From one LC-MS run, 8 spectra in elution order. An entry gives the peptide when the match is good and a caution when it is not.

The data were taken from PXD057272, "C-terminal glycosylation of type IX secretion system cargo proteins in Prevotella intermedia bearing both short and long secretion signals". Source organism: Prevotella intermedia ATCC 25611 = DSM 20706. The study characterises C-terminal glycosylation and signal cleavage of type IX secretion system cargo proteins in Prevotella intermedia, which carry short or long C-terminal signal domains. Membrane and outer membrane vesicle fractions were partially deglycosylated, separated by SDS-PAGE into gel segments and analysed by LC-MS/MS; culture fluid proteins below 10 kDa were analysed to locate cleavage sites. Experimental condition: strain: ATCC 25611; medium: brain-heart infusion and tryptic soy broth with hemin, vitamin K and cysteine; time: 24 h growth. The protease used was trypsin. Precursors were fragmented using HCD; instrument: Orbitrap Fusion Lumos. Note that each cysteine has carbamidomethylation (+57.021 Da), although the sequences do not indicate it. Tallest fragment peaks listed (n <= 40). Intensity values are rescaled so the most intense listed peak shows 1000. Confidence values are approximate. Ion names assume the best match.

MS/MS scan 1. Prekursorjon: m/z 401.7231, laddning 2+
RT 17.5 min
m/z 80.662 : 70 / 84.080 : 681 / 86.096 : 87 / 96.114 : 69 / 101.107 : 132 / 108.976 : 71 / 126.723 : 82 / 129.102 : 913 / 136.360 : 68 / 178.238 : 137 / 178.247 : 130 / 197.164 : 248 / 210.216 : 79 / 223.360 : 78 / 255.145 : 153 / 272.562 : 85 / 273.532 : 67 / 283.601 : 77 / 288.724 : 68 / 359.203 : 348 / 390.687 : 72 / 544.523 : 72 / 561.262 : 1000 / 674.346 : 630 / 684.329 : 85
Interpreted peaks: 84.080 = immonium K-NH3 | 86.096 = immonium L/I | 101.107 = a1 | 255.145 = y2-NH3 | 359.203 = y3 | 561.262 = y5 | 674.346 = y6
Suggested sequence: KISDSPR
Probability correct: 0.85
Monoisotopic mass: 801.4345 Da; Share of listed intensity explained: 55%

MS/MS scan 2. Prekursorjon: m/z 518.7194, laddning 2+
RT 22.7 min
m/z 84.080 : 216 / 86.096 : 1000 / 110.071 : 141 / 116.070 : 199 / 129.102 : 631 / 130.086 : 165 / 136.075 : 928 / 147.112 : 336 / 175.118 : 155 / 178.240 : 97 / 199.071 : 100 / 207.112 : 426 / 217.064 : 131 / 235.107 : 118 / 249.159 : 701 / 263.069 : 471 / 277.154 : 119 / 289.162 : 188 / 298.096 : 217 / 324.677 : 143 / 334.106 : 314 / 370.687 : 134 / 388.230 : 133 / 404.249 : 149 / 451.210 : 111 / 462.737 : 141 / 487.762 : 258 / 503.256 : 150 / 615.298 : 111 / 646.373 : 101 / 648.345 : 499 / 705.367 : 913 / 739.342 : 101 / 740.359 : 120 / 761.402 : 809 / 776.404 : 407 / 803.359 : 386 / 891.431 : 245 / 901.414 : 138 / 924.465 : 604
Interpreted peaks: none
Suggested sequence: no peptide assigned

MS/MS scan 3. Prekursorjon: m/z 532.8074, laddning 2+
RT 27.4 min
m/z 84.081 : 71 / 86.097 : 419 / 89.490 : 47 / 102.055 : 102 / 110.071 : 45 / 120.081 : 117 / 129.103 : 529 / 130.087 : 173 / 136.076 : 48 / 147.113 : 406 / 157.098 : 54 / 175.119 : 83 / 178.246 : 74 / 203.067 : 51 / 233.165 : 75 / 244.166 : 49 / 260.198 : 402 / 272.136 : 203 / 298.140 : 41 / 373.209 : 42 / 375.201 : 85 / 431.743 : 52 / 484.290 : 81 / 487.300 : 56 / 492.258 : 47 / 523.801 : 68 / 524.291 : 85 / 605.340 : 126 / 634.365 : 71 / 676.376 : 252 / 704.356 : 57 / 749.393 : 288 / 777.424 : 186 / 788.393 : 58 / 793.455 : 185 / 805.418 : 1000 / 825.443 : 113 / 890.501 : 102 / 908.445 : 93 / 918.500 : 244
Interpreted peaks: 84.081 = immonium K-NH3 | 86.097 = immonium L/I | 102.055 = immonium E | 129.103 = y1-H2O | 130.087 = y1-NH3 | 136.076 = immonium Y | 147.113 = y1 | 260.198 = y2 | 492.258 = b4 | 523.801 = precursor-H2O++ | 524.291 = precursor-NH3++ | 605.340 = b5 | 676.376 = b6 | 777.424 = a7 | 788.393 = b7-NH3 | 805.418 = b7 | 890.501 = y8-H2O | 918.500 = b8
Suggested sequence: RTAYLAELK
Probability correct: 0.90
Monoisotopic mass: 1063.6026 Da; Share of listed intensity explained: 69%

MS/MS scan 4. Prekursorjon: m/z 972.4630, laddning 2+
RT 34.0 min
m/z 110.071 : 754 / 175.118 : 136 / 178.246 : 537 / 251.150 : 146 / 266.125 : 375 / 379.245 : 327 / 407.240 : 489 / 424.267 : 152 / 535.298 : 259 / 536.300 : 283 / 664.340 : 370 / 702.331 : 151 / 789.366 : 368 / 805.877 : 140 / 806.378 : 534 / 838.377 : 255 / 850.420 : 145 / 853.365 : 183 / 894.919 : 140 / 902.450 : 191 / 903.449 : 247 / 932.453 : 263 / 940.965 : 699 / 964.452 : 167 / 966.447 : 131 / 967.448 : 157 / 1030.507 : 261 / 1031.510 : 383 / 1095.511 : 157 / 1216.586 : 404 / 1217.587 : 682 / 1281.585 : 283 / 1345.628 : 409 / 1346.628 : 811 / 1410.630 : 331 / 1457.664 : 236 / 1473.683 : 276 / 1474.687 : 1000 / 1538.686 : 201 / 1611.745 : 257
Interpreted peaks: 110.071 = immonium H | 175.118 = y1 | 379.245 = a4 | 407.240 = b4 | 535.298 = b5 | 664.340 = b6 | 702.331 = b12-NH3++ | 789.366 = y7-CH4SO | 850.420 = b7 | 853.365 = y7 | 902.450 = y8-CH4SO | 966.447 = y8 | 967.448 = y8 iso1 | 1030.507 = y9-CH4SO | 1216.586 = y10-CH4SO | 1345.628 = y11-CH4SO | 1473.683 = y12-CH4SO
Suggested sequence: GVIHQEWQLSQNAM[Oxidation]MR
Probability correct: 0.50
Not ruled out: GVIHQEWQLSQNAMM[Oxidation]R (0.40)
The fragments leave the site open.

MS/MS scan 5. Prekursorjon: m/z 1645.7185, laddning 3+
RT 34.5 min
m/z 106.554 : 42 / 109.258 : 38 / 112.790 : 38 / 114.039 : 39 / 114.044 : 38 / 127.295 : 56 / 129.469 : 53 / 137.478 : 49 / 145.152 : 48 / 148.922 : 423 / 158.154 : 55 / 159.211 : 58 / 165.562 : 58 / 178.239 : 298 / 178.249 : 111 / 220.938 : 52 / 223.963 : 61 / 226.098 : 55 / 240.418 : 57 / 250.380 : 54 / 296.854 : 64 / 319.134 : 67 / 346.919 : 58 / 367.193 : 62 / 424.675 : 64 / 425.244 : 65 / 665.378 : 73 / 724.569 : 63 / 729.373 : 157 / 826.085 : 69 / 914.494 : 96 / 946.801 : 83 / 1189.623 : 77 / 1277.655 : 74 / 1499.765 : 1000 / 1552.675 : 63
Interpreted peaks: none
Suggested sequence: no reliable match

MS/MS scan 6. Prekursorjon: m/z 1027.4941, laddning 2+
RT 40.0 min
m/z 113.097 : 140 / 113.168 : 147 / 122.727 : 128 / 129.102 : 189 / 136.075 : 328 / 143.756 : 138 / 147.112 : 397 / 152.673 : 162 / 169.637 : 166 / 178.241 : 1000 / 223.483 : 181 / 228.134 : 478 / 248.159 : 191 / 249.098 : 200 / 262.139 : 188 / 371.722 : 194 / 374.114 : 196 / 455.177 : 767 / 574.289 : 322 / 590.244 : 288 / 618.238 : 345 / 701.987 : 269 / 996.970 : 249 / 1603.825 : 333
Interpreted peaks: none
Suggested sequence: unidentified

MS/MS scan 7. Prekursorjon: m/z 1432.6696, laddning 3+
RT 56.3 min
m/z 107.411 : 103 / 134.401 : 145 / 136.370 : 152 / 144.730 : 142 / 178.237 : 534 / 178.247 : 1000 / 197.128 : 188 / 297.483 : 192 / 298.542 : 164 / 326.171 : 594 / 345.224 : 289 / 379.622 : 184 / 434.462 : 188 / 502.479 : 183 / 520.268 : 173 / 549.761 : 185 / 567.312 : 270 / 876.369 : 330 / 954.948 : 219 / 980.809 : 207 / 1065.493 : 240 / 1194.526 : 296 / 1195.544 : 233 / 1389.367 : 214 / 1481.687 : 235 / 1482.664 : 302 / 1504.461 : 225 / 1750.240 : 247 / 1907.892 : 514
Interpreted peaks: none
Suggested sequence: unassigned

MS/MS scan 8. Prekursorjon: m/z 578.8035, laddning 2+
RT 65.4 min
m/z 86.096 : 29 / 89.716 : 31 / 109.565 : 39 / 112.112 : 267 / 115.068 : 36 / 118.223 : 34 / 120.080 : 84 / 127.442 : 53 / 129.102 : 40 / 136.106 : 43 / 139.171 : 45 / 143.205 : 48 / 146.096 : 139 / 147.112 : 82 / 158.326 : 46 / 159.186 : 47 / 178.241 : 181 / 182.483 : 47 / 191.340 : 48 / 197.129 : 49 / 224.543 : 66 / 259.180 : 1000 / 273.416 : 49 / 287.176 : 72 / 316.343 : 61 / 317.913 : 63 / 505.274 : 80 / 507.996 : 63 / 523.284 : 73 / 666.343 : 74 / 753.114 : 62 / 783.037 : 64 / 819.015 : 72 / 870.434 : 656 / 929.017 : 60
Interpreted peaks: none
Suggested sequence: no confident match